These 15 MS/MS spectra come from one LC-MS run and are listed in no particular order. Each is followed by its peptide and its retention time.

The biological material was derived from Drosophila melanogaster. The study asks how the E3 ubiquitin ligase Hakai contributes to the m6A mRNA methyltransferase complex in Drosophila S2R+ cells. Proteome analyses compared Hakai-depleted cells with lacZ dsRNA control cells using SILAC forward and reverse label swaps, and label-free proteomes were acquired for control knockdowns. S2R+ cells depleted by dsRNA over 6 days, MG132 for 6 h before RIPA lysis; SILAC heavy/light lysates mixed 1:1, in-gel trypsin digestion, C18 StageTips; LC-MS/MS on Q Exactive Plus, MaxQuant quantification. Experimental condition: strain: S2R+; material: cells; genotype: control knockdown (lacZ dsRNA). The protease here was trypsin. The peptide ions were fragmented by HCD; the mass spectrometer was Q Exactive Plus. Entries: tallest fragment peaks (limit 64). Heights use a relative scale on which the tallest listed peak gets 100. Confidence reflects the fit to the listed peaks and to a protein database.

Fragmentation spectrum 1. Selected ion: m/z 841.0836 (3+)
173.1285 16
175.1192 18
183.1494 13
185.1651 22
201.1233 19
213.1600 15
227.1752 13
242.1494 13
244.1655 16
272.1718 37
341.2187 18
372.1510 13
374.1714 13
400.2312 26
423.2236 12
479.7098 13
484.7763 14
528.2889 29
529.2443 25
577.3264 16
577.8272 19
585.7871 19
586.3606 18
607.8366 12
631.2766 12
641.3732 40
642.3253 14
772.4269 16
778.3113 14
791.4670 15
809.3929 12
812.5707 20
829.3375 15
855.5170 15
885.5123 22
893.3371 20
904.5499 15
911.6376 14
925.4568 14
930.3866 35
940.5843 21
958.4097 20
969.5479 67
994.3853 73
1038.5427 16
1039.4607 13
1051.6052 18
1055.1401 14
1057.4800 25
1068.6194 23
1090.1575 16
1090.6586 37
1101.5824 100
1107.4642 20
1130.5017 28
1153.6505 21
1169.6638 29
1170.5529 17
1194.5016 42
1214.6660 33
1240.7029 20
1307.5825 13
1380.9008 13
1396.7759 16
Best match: YPLLVDALTDILSITDM(+15.99)SM(+15.99)YSK
Conf.: confident
Not ruled out: none found
Peak assignments: b5 = 586.3606; y5 = 631.2766; b7 = 772.4269; y6 = 778.3113; y7-CH4SO = 829.3375; b8 = 885.5123; y7 = 893.3371; y8-CH4SO = 930.3866; y8 = 994.3853; b10 = 1101.5824; y9 = 1107.4642; y10-CH4SO = 1130.5017; y10 = 1194.5016; b11 = 1214.6660; y11 = 1307.5825; b13-H2O = 1396.7759
RT: 219.9 min

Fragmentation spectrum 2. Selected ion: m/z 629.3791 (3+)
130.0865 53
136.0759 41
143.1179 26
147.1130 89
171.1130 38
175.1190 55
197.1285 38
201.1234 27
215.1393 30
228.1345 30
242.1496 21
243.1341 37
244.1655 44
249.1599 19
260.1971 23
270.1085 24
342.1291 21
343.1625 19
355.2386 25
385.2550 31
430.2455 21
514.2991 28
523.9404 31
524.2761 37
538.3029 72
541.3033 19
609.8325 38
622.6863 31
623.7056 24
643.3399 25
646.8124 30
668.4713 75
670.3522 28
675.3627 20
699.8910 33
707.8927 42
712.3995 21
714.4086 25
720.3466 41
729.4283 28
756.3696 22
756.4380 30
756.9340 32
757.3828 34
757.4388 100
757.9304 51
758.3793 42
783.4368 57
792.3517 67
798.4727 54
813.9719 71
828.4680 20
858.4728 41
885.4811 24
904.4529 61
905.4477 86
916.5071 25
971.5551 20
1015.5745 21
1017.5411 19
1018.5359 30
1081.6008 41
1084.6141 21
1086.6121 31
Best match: REEILAAINAHPVVIIK
Conf.: confident
Not ruled out: none found
Peak assignments: y1-NH3 = 130.0865; y1 = 147.1130; y2 = 260.1971; b10^2 = 541.3033; b11^2 = 609.8325; parent-NH3^3 = 623.7056; y6 = 668.4713; b13^2 = 707.8927; b6 = 712.3995; b7 = 783.4368; b15^2 = 813.9719; b10 = 1081.6008
Likely co-fragmented peptide: ASELESVIWPK [z=2] - y2 = 244.1655; y3 = 430.2455; y6 = 729.4283; y7 = 858.4728; y8 = 971.5551
RT: 153.6 min

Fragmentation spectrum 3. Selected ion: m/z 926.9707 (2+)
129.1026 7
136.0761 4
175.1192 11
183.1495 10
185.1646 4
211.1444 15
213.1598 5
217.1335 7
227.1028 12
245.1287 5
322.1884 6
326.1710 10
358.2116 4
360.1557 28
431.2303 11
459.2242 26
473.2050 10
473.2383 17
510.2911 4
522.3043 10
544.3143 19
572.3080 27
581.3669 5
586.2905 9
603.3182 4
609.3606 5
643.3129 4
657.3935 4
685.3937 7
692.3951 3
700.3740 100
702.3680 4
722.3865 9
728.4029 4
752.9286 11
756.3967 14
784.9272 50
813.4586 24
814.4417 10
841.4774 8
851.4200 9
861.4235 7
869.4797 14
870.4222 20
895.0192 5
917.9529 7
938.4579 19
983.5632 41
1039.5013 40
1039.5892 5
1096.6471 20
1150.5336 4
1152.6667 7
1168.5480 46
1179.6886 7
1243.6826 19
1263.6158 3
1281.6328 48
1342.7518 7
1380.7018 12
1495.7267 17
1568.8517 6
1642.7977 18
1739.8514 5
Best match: IPFDVLETSEAETVFR
Conf.: confident
Not ruled out: none found
Peak assignments: y1 = 175.1192; a2 = 183.1495; int. VL-CO = 185.1646; b2 = 211.1444; int. VL = 213.1598; int. PF-CO = 217.1335; int. PF = 245.1287; y2 = 322.1884; b3 = 358.2116; int. PFD = 360.1557; int. PFDV = 459.2242; b4 = 473.2383; y4 = 522.3043; a5 = 544.3143; b5 = 572.3080; a6 = 657.3935; b6 = 685.3937; y6 = 722.3865; b7 = 814.4417; y7 = 851.4200; y15-H2O^2 = 861.4235; y15^2 = 870.4222; y8 = 938.4579; y9 = 1039.5013; y10-H2O = 1150.5336; y10 = 1168.5480; y11-H2O = 1263.6158; y11 = 1281.6328; y12 = 1380.7018; y13 = 1495.7267; y14 = 1642.7977; y15 = 1739.8514
Likely co-fragmented peptide: LGLPEVM(+15.99)LGLLPGGGGTVR [z=2] - b5 = 510.2911; y7 = 603.3182; b6 = 609.3606; y8 = 700.3740; b7 = 756.3967; y9 = 813.4586; b8 = 869.4797; y11 = 983.5632; b10 = 1039.5892; y12 = 1096.6471; b11 = 1152.6667; y13 = 1243.6826; y14 = 1342.7518; y16 = 1568.8517
RT: 209.4 min

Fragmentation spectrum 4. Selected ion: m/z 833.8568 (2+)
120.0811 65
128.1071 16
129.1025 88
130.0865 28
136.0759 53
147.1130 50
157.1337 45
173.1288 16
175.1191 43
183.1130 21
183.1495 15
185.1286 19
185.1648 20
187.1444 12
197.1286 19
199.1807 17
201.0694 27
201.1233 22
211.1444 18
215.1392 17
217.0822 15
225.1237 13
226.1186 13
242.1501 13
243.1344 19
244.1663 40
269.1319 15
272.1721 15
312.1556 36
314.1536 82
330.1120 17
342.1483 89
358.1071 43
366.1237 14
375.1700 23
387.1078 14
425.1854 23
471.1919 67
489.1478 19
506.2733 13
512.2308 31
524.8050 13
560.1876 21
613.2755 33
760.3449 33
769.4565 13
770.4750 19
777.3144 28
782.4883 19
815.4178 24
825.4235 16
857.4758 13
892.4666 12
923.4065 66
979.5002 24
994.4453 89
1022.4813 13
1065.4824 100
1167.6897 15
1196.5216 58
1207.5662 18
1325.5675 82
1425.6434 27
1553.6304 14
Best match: LC(+125.05)EMAAYFTHC(+125.05)K
Conf.: confident
Not ruled out: none found
Peak assignments: imm(F) = 120.0811; y1-H2O = 129.1025; y1-NH3 = 130.0865; imm(Y) = 136.0759; y1 = 147.1130; a2 = 314.1536; int. C(+125.05)E-CO = 330.1120; b2 = 342.1483; int. C(+125.05)E = 358.1071; int. HC(+125.05) = 366.1237; y2 = 375.1700; b3 = 471.1919; int. C(+125.05)EM = 489.1478; y3 = 512.2308; int. C(+125.05)EMA = 560.1876; y4 = 613.2755; y5 = 760.3449; y11^2 = 777.3144; y6 = 923.4065; y7 = 994.4453; y8 = 1065.4824; y9 = 1196.5216; y10 = 1325.5675; y11 = 1553.6304
RT: 174.4 min

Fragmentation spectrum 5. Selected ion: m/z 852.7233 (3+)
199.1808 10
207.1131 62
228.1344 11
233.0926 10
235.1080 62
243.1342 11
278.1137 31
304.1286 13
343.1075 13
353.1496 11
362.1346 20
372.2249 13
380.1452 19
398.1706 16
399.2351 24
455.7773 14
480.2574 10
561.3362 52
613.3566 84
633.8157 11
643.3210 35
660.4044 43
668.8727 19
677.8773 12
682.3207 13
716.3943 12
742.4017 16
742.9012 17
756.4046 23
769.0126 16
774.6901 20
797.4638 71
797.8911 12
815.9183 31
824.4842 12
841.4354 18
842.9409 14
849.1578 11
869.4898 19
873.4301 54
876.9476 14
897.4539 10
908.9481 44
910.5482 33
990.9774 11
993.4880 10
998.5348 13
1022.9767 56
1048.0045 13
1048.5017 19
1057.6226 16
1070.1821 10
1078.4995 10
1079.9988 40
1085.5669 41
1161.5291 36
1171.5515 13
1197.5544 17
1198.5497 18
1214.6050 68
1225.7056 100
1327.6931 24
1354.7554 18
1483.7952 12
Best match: YAYNC(+125.05)ADM(+15.99)EEPAFLHVSSVLR
Conf.: confident
Not ruled out: none found
Peak assignments: a2 = 207.1131; b2 = 235.1080; int. YN = 278.1137; int. NC(+125.05) = 343.1075; b3 = 398.1706; y7^2 = 399.2351; y8^2 = 455.7773; y5 = 561.3362; y11^2 = 613.3566; y6 = 660.4044; y12-H2O^2 = 668.8727; y12^2 = 677.8773; y13^2 = 742.4017; y13^2+i = 742.9012; y19^3 = 774.6901; y7 = 797.4638; y14^2 = 815.9183; y15-CH4SO^2 = 841.4354; y15^2 = 873.4301; y16-CH4SO^2 = 876.9476; y16^2 = 908.9481; y8 = 910.5482; y17-CH4SO^2 = 990.9774; y17^2 = 1022.9767; y18-CH4SO^2 = 1048.0045; y18-CH4SO^2+i = 1048.5017; y9 = 1057.6226; y18^2 = 1079.9988; y19^2 = 1161.5291; y11 = 1225.7056; y12 = 1354.7554; y13 = 1483.7952
RT: 187.6 min

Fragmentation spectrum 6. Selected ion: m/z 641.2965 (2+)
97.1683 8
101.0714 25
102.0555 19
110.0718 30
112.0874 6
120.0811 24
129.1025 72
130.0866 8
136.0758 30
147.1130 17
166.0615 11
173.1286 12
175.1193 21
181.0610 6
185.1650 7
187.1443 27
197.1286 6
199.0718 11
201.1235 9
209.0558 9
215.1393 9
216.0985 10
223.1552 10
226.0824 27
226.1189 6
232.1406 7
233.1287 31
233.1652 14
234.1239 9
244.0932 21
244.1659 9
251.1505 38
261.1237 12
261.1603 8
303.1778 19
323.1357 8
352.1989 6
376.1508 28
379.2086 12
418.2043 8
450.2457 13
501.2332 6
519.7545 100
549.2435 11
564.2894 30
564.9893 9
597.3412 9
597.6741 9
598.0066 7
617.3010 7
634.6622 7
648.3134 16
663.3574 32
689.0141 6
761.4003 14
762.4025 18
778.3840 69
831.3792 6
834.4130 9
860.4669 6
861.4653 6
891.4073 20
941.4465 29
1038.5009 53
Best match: ENPYDVNAFGR
Conf.: confident
Not ruled out: none found
Peak assignments: a1 = 102.0555; imm(R-NH3) = 112.0874; imm(F) = 120.0811; imm(Y) = 136.0758; y1 = 175.1193; a2 = 216.0985; b2-H2O = 226.0824; y2 = 232.1406; int. PY-CO = 233.1287; b2 = 244.0932; int. PY = 261.1237; b3-H2O = 323.1357; int. PYD = 376.1508; y3 = 379.2086; y4 = 450.2457; y9^2 = 519.7545; y5 = 564.2894; y6 = 663.3574; y7 = 778.3840; y8 = 941.4465; y9 = 1038.5009
RT: 106.1 min

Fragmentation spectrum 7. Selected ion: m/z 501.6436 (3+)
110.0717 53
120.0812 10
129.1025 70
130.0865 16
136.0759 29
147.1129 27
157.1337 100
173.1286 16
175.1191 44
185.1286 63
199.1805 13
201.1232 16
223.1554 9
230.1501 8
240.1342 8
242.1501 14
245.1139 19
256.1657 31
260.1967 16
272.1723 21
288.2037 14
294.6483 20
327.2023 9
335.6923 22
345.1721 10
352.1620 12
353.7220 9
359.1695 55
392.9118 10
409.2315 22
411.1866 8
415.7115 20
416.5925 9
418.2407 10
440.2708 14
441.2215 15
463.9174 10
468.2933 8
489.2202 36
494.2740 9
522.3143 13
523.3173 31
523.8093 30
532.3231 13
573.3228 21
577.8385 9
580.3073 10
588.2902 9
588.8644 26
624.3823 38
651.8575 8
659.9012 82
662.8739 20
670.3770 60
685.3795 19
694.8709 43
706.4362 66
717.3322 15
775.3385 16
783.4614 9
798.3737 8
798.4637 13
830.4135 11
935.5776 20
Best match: ALAAIQTKPHLAIR
Conf.: confident
Not ruled out: none found
Peak assignments: imm(H) = 110.0717; a2 = 157.1337; y1 = 175.1191; b2 = 185.1286; int. TK = 230.1501; int. IQ = 242.1501; b3 = 256.1657; y2 = 288.2037; b4 = 327.2023; y6^2 = 353.7220; y11^3 = 416.5925; y12^3 = 440.2708; y8^2 = 468.2933; y9-H2O^2 = 523.3173; y9-NH3^2 = 523.8093; y9^2 = 532.3231; y10^2 = 588.8644; y11^2 = 624.3823; y12^2 = 659.9012; y6 = 706.4362; y8 = 935.5776
RT: 97.4 min

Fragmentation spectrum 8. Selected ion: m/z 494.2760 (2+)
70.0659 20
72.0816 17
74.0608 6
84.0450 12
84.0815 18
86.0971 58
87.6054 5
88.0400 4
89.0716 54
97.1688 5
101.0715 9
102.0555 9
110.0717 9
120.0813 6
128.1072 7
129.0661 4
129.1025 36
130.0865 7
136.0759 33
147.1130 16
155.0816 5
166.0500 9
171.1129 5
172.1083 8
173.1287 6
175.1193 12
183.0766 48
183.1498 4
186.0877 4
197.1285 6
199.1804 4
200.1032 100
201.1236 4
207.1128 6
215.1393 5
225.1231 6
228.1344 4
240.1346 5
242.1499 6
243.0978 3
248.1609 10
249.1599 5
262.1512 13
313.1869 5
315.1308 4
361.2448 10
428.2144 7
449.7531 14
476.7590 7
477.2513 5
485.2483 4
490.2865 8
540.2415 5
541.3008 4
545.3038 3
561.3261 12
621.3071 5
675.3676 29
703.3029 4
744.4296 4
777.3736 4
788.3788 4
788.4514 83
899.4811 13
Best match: AQLNAELTK
Conf.: confident
Not ruled out: none found
Peak assignments: imm(T) = 74.0608; imm(E-H2O) = 84.0450; imm(K-NH3) = 84.0815; imm(L/I) = 86.0971; imm(Q) = 101.0715; imm(E) = 102.0555; y1-H2O = 129.1025; y1-NH3 = 130.0865; y1 = 147.1130; a2 = 172.1083; b2-NH3 = 183.0766; int. NA = 186.0877; int. LT-H2O = 197.1285; b2 = 200.1032; int. LT = 215.1393; int. LN = 228.1344; int. QL = 242.1499; y2 = 248.1609; b3 = 313.1869; int. NAE = 315.1308; y3 = 361.2448; int. LNAE = 428.2144; y8-H2O^2 = 449.7531; y4 = 490.2865; y5 = 561.3261; y6 = 675.3676; y7 = 788.4514; y8-NH3 = 899.4811
RT: 63.2 min

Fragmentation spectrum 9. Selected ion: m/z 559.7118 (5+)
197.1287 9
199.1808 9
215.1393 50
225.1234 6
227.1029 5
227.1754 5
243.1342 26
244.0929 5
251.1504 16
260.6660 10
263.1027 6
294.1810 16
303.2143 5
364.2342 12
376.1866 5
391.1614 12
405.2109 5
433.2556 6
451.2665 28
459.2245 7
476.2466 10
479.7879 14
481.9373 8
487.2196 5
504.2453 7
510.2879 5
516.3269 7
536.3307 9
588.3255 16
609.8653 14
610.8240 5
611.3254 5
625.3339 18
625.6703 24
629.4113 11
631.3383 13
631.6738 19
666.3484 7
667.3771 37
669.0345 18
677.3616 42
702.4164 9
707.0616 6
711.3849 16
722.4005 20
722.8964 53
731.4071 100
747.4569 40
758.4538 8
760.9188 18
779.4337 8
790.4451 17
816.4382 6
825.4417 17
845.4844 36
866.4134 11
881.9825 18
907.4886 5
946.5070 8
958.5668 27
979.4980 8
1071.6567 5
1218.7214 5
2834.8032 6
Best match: LHLSPELLELEVGKDTLQIKDEFK
Conf.: confident
Not ruled out: none found
Peak assignments: b2 = 251.1504; y2 = 294.1810; b3 = 364.2342; y3-H2O = 405.2109; b4-H2O = 433.2556; b4 = 451.2665; y15^3 = 588.3255; y16^3 = 631.3383; y16^3+i = 631.6738; y5 = 666.3484; y17^3 = 669.0345; b6 = 677.3616; y12^2 = 711.3849; y13^2 = 760.9188; y6 = 779.4337; b7 = 790.4451; y14-H2O^2 = 816.4382; y14^2 = 825.4417; y15^2 = 881.9825; y7 = 907.4886; y16^2 = 946.5070
Likely co-fragmented peptide: TLQDFILSELNVRK [z=3] - b2 = 215.1393; y2 = 303.2143; y4 = 516.3269; y5 = 629.4113; y6 = 758.4538; y7 = 845.4844; y8 = 958.5668; y9 = 1071.6567; y10 = 1218.7214
RT: 208.4 min

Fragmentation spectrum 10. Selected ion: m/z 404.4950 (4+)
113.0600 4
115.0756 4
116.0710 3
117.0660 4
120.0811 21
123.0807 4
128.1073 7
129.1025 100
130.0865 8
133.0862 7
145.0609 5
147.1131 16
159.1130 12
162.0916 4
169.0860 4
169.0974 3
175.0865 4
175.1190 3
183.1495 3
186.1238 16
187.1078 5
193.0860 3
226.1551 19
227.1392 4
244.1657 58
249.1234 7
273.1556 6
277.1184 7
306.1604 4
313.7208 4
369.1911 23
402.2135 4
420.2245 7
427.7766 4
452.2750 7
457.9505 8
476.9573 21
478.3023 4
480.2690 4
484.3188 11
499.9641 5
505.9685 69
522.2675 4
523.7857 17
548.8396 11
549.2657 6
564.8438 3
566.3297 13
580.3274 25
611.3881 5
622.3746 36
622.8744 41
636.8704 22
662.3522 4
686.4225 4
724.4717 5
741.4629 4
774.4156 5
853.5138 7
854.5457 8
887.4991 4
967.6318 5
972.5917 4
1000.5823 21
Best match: VSGKFELLDRILPK
Conf.: confident
Not ruled out: none found
Peak assignments: int. SG-CO = 117.0660; imm(F) = 120.0811; y1-H2O = 129.1025; y1-NH3 = 130.0865; int. SG = 145.0609; y1 = 147.1131; a2 = 159.1130; b2-H2O = 169.0974; int. GK = 186.1238; b2 = 187.1078; y2-H2O = 226.1551; y2-NH3 = 227.1392; y2 = 244.1657; int. FE-CO = 249.1234; int. SGK = 273.1556; int. FE = 277.1184; y5^2 = 313.7208; int. SGKF = 420.2245; y7^2 = 427.7766; y11^3 = 457.9505; y12^3 = 476.9573; y8^2 = 484.3188; y13^3 = 505.9685; y9^2 = 548.8396; y10^2 = 622.3746; y10^2+i = 622.8744; y11^2 = 686.4225; y6 = 741.4629; y7 = 854.5457; y8 = 967.6318
RT: 164.5 min

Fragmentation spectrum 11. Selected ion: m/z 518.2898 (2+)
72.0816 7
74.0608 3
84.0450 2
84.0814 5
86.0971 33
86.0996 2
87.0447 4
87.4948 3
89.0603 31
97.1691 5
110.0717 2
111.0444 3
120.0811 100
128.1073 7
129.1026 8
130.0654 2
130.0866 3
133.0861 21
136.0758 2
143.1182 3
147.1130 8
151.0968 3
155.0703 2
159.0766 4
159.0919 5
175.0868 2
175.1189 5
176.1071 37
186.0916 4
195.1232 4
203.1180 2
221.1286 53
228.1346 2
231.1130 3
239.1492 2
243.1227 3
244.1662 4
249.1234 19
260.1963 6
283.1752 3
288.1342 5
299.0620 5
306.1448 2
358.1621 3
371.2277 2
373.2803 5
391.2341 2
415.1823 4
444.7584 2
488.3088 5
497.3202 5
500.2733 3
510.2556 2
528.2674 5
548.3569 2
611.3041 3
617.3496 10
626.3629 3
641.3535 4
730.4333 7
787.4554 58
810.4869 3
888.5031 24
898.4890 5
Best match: FTGLEDLLK
Conf.: confident
Not ruled out: none found
Peak assignments: imm(T) = 74.0608; imm(E-H2O) = 84.0450; imm(K-NH3) = 84.0814; imm(L/I) = 86.0971; imm(F) = 120.0811; y1-H2O = 129.1026; y1-NH3 = 130.0866; y1 = 147.1130; int. TG = 159.0766; a2 = 221.1286; b2-H2O = 231.1130; b2 = 249.1234; y2 = 260.1963; b3-H2O = 288.1342; b3 = 306.1448; int. LED = 358.1621; y3 = 373.2803; int. GLED = 415.1823; y8^2 = 444.7584; y4 = 488.3088; y5 = 617.3496; y6 = 730.4333; y7 = 787.4554; y8 = 888.5031
RT: 174.2 min

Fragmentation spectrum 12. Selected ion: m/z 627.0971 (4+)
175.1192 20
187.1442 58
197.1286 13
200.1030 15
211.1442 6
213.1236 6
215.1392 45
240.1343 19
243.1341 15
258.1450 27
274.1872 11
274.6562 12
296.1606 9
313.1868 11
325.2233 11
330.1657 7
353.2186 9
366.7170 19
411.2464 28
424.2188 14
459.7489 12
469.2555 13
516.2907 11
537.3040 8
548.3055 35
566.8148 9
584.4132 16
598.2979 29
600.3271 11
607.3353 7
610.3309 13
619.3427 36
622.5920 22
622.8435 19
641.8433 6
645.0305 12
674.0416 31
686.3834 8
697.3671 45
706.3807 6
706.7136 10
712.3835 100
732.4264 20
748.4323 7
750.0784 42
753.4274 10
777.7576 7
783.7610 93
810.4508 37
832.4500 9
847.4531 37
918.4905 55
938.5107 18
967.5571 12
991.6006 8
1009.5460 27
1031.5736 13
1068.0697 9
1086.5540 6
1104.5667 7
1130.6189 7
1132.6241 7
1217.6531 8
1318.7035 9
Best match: GVTLDSIRPLAYSTLADLAHHVR
Conf.: confident
Not ruled out: none found
Peak assignments: y1 = 175.1192; int. TL-CO = 187.1442; int. TL-H2O = 197.1286; int. PL = 211.1442; int. TL = 215.1392; b3-H2O = 240.1343; b3 = 258.1450; y2 = 274.1872; y4^2 = 274.6562; int. TLD = 330.1657; b4-H2O = 353.2186; y6^2 = 366.7170; y3 = 411.2464; y8^2 = 459.7489; y9^2 = 516.2907; y4 = 548.3055; y10^2 = 566.8148; y16^3 = 607.3353; y11^2 = 610.3309; y5 = 619.3427; parent-H2O^4 = 622.5920; parent-NH3^4 = 622.8435; y17^3 = 645.0305; y18^3 = 674.0416; y19^3 = 712.3835; y6 = 732.4264; y20^3 = 750.0784; b22^3 = 777.7576; y21^3 = 783.7610; y15^2 = 832.4500; y7 = 847.4531; y8 = 918.4905; y9 = 1031.5736; y19^2 = 1068.0697; y10 = 1132.6241
RT: 210.6 min

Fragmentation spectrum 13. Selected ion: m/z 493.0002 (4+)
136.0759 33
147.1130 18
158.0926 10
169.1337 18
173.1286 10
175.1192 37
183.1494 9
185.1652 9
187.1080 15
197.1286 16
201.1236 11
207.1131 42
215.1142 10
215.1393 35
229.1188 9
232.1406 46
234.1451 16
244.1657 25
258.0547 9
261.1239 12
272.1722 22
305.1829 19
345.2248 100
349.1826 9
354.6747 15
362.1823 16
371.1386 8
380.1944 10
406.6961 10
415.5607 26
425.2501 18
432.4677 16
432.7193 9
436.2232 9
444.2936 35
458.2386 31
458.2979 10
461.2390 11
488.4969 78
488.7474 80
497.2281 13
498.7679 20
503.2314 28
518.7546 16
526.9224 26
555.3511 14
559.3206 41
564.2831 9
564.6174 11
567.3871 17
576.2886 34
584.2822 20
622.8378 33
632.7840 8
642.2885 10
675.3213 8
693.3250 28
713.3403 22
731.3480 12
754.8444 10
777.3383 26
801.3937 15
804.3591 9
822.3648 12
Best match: ELHKFFHDC(+125.05)KDVLGR
Conf.: confident
Not ruled out: none found
Peak assignments: y1-NH3 = 158.0926; y1 = 175.1192; y2-NH3 = 215.1142; a2 = 215.1393; y2 = 232.1406; y3 = 345.2248; b3-H2O = 362.1823; b3 = 380.1944; y13^4 = 432.4677; y13^4+i = 432.7193; y4 = 444.2936; y7^2 = 458.2386; b7-H2O^2 = 461.2390; parent-H2O^4 = 488.4969; parent-NH3^4 = 488.7474; b8-H2O^2 = 518.7546; y5 = 559.3206; y13^3 = 576.2886; y9^2 = 584.2822; b9-H2O^2 = 632.7840; y11^2 = 731.3480
RT: 113.6 min

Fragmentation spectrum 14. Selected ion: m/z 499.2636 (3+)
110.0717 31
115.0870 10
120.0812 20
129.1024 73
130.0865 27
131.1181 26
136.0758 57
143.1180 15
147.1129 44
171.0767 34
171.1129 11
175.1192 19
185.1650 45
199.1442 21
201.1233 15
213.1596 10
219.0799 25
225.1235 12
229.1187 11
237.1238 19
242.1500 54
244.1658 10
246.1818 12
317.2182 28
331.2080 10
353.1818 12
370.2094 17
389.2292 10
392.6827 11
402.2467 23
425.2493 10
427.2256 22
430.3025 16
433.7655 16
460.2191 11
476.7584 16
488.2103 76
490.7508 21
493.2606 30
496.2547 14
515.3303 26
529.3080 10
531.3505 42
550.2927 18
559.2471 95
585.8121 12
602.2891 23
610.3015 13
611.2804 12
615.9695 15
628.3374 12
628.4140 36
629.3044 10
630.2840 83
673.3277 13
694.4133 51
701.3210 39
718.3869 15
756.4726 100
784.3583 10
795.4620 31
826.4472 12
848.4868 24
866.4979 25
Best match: RTDDAAATYTLGLK
Conf.: confident
Not ruled out: none found
Peak assignments: y1-H2O = 129.1024; y1-NH3 = 130.0865; imm(Y) = 136.0758; int. LG-CO = 143.1180; y1 = 147.1129; int. LG = 171.1129; y3 = 317.2182; y7-H2O^2 = 389.2292; b8-H2O^2 = 392.6827; y4 = 430.3025; b4 = 488.2103; parent-H2O^3 = 493.2606; y5 = 531.3505; b5 = 559.2471; a6 = 602.2891; b6 = 630.2840; a7 = 673.3277; y6 = 694.4133; b7 = 701.3210; b8-H2O = 784.3583; y7 = 795.4620; y8-H2O = 848.4868; y8 = 866.4979
RT: 100.6 min

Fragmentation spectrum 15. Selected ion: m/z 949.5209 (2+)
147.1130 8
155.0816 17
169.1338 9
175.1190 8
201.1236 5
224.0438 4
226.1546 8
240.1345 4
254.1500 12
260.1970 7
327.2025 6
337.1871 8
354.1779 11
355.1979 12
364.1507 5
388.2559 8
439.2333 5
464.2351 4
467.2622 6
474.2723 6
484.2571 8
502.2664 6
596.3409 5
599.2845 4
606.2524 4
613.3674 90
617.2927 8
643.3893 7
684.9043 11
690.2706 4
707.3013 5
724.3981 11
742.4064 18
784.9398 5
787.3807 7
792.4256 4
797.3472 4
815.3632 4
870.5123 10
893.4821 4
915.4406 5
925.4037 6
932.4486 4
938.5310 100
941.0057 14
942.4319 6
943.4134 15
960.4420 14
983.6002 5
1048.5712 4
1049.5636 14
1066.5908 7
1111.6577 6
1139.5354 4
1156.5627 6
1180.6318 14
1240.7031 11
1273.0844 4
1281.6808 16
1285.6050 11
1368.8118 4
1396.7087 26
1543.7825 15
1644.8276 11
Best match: LSEAEKEQLQVNLQLR
Conf.: confident
Not ruled out: none found
Peak assignments: y1 = 175.1190; b2 = 201.1236; y5 = 643.3893; y11^2 = 684.9043; y13^2 = 784.9398; b7 = 787.3807; y7 = 870.5123; b8 = 915.4406; parent-NH3^2 = 941.0057; y8 = 983.6002; y9 = 1111.6577; y10 = 1240.7031; y11 = 1368.8118
Likely co-fragmented peptide: GPVTFDTNQPVEPQQLK [z=2] - y1 = 147.1130; b2 = 155.0816; b3 = 254.1500; y2 = 260.1970; b4 = 355.1979; y3 = 388.2559; b5 = 502.2664; y5 = 613.3674; b6 = 617.2927; y6 = 742.4064; y8 = 938.5310; b9 = 960.4420; y9 = 1066.5908; b11 = 1156.5627; y10 = 1180.6318; y11 = 1281.6808; b12 = 1285.6050; y12 = 1396.7087; y13 = 1543.7825; y14 = 1644.8276
RT: 125.0 min